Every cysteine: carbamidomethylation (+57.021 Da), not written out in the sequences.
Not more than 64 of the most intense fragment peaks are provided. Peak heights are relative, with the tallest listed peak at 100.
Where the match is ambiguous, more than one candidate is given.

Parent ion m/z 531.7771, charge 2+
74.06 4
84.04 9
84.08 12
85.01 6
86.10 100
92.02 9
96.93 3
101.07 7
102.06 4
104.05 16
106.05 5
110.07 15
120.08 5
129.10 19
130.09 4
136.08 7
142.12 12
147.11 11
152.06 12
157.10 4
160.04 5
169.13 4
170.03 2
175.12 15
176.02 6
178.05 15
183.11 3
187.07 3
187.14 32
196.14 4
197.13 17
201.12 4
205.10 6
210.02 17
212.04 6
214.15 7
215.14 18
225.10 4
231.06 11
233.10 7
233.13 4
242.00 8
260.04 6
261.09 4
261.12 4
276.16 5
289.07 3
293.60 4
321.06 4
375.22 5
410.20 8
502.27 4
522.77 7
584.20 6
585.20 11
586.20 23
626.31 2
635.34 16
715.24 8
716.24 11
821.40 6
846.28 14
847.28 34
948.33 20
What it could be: {"QLADPYVEK": "99%"}
Molecular formula: C48H75N11O16 | Calculated mass: 1061.5393 Da | Precursor error: +0.3 ppm | Explained intensity: 34% | Backbone bonds with an ion: 5 of 8 | From protein: rRNA methyltransferase 2, mitochondrial (Mrm2, Q9VDT6) | Residues: 45-53 | Species: Drosophila melanogaster
Marked peaks: y1 at 147.11; y2 at 276.16; y3 at 375.22; y5 at 635.34; y7 at 821.40; y1-H2O at 129.10; y1-NH3 at 130.09; b4-H2O at 410.20; a1 at 101.07; a2 at 214.15; parent-H2O(2+) at 522.77; imm(E-H2O) at 84.04; imm(K-NH3) at 84.08; imm(L/I) at 86.10; imm(E) at 102.06; imm(Y) at 136.08

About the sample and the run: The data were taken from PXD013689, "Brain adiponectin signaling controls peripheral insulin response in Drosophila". Sample: Drosophila melanogaster. Experimental condition: material: whole larvae lysate; extract: anti-Myc immunoprecipitation. The proteins were cleaved with trypsin. Analysis was carried out on Q Exactive.